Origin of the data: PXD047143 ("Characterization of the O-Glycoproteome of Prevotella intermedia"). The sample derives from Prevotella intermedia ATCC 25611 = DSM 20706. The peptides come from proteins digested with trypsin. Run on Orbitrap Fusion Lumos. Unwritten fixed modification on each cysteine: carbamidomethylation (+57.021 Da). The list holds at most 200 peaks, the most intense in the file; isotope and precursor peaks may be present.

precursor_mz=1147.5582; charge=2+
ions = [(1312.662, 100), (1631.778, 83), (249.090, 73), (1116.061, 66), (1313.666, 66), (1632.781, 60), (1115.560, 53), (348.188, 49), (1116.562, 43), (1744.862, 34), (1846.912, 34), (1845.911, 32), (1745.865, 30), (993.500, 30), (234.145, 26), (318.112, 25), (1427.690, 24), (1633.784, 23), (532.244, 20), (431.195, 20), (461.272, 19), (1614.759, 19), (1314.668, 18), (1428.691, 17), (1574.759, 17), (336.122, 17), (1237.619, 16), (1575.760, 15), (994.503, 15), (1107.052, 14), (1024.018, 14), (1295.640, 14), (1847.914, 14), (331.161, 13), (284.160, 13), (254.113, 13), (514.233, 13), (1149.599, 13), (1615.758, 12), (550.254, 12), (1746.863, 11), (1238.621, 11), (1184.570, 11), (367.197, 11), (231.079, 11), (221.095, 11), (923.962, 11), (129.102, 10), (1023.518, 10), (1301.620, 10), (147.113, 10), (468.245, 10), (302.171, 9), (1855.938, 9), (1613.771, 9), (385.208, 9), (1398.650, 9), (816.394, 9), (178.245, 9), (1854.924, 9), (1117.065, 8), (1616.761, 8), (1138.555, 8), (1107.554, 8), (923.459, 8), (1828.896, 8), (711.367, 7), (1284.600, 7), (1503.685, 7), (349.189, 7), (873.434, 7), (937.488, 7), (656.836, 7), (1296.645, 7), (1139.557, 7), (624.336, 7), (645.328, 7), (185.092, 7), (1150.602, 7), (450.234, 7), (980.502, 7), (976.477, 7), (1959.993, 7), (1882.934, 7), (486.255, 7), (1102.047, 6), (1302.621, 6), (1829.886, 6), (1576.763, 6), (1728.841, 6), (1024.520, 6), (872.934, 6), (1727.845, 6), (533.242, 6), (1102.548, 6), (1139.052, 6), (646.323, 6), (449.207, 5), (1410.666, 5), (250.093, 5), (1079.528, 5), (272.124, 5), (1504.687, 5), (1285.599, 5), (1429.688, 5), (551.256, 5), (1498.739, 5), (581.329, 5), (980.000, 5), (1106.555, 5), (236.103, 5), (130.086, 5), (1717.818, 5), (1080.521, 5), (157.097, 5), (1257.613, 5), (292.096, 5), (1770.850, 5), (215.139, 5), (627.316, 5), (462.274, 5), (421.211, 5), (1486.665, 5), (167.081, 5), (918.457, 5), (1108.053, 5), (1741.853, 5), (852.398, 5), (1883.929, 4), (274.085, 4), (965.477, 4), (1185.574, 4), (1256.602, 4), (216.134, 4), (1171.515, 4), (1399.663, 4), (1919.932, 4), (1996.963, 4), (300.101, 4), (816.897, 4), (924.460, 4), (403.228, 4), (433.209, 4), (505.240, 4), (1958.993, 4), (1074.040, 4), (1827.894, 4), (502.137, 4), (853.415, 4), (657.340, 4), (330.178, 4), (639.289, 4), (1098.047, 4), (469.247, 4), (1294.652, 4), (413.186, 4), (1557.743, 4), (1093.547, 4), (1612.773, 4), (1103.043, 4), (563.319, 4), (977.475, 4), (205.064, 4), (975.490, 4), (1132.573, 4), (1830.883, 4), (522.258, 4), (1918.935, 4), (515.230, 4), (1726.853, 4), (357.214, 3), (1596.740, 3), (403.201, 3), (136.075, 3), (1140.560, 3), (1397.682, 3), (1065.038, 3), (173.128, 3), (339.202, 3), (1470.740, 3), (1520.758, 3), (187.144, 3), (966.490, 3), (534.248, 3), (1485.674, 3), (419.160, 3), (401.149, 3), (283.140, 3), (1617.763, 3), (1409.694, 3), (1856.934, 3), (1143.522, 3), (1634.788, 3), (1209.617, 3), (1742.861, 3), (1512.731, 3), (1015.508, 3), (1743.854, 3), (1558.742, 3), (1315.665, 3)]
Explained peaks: 129.102 [y1-H2O+] | 130.086 [y1-NH3+] | 136.075 [imm(Y)] | 147.113 [y1+] | 185.092 [b2-CH4SO+] | 187.144 [int LT-CO] | 215.139 [int LT] | 216.134 [y2-H2O+] | 221.095 [a2+] | 231.079 [b2-H2O+] | 234.145 [y2+] | 249.090 [b2+] | 250.093 [b2+ isotope] | 272.124 [b3-CH4SO+] | 283.140 [int PGQ] | 284.160 [int TSL-H2O] | 302.171 [int TSL] | 318.112 [b3-H2O+] | 330.178 [y3-H2O+] | 331.161 [y3-NH3+] | 336.122 [b3+] | 348.188 [y3+] | 349.189 [y3+ isotope] | 385.208 [b4-CH4SO+] | 421.211 [a4+] | 431.195 [b4-H2O+] | 433.209 [int LGFD] | 449.207 [b4+] | 461.272 [y4+] | 462.274 [y4+ isotope] | 486.255 [b5-CH4SO+] | 522.258 [a5+] | 532.244 [b5-H2O+] | 550.254 [b5+] | 551.256 [b5+ isotope] | 624.336 [y5+] | 645.328 [b6-H2O+] | 646.323 [int PGQSYI] | 656.836 [y11++] | 657.340 [y11++ isotope] | 711.367 [y6+] | 816.394 [y14++] | 816.897 [y14++ isotope] | 872.934 [y15++] | 873.434 [y15++ isotope] | 918.457 [b9-CH4SO+] | 923.459 [y16++] | 923.962 [y16++ isotope] | 924.460 [y16++ 2nd isotope] | 975.490 [y9-H2O+] | 976.477 [y9-NH3+] | 977.475 [y9-NH3+ isotope] | 980.000 [y17++] | 980.502 [y17++ isotope] | 993.500 [y9+] | 994.503 [y9+ isotope] | 1023.518 [y18++] | 1024.018 [y18++ isotope] | 1024.520 [y18++ 2nd isotope] | 1065.038 [y19-H2O++] | 1074.040 [y19++] | 1115.560 [precursor-CH4SO++] | 1116.061 [precursor-CH4SO++ isotope] | 1116.562 [precursor-CH4SO++ 2nd isotope] | 1117.065 [precursor-CH4SO++ 3rd isotope] | 1132.573 [y10-NH3+] | 1138.555 [precursor-H2O++] | 1139.052 [precursor-H2O++ isotope] | 1139.557 [precursor-H2O++ 2nd isotope] | 1149.599 [y10+] | 1150.602 [y10+ isotope] | 1237.619 [b11-CH4SO+] | 1238.621 [b11-CH4SO+ isotope] | 1284.600 [b11-NH3+] | 1285.599 [b11-NH3+ isotope] | 1294.652 [y11-H2O+] | 1295.640 [y11-NH3+] | 1296.645 [y11-NH3+ isotope] | 1301.620 [b11+] | 1302.621 [b11+ isotope] | 1312.662 [y11+] | 1313.666 [y11+ isotope] | 1314.668 [y11+ 2nd isotope] | 1315.665 [y11+ 3rd isotope] | 1410.666 [y12-NH3+] | 1427.690 [y12+] | 1428.691 [y12+ isotope] | 1429.688 [y12+ 2nd isotope] | 1557.743 [y13-NH3+] | 1558.742 [y13-NH3+ isotope] | 1574.759 [y13+] | 1575.760 [y13+ isotope] | 1576.763 [y13+ 2nd isotope] | 1613.771 [y14-H2O+] | 1614.759 [y14-NH3+] | 1615.758 [y14-NH3+ isotope] | 1616.761 [y14-NH3+ 2nd isotope] | 1617.763 [y14-NH3+ 3rd isotope] | 1631.778 [y14+] | 1632.781 [y14+ isotope] | 1633.784 [y14+ 2nd isotope] | 1634.788 [y14+ 3rd isotope] | 1726.853 [y15-H2O+] | 1727.845 [y15-NH3+] | 1728.841 [y15-NH3+ isotope] | 1744.862 [y15+] | 1745.865 [y15+ isotope] | 1746.863 [y15+ 2nd isotope] | 1827.894 [y16-H2O+] | 1828.896 [y16-NH3+] | 1829.886 [y16-NH3+ isotope] | 1830.883 [y16-NH3+ 2nd isotope] | 1845.911 [y16+] | 1846.912 [y16+ isotope] | 1847.914 [y16+ 2nd isotope] | 1882.934 [b17-CH4SO+] | 1883.929 [b17-CH4SO+ isotope] | 1958.993 [y17+] | 1959.993 [y17+ isotope] | 1996.963 [b18-CH4SO+]
Possible identities:
1. M(ox)TSLTLGFDYRPGQSYINSK 99%
Chemical formula: C101H156N26O33S | Monoisotopic mass: 2293.1049 Da | Intensity explained: 80% | Bond coverage: 17 of 19 | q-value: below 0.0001 | Measured neutral mass: 2293.102 Da | Order not fixed by the main ion series: P12-Q14